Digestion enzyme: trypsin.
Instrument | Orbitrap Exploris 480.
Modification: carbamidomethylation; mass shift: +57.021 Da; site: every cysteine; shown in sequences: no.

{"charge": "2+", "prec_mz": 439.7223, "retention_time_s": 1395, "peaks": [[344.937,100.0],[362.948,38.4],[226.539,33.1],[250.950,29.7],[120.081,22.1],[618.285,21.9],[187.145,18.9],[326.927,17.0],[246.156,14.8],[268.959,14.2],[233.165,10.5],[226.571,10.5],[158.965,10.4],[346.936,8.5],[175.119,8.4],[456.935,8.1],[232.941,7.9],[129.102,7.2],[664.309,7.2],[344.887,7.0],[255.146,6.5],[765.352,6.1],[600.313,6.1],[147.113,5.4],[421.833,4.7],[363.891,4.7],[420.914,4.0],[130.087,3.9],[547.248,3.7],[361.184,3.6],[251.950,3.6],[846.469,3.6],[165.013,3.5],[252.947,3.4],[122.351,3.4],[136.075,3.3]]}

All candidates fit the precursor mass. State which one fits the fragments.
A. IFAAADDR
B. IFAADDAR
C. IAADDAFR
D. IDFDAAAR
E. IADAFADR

Choice B (IFAADDAR). b and y ions matched in the spectrum: 4 for A, 6 for B, 2 for C, 3 for D and 3 for E.

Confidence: almost certain
Peak identities: imm. F = 120.08, y1 = 175.12, a2 = 233.17, y2 = 246.16, y3 = 361.18, y5 = 547.25, y6 = 618.29, y7 = 765.35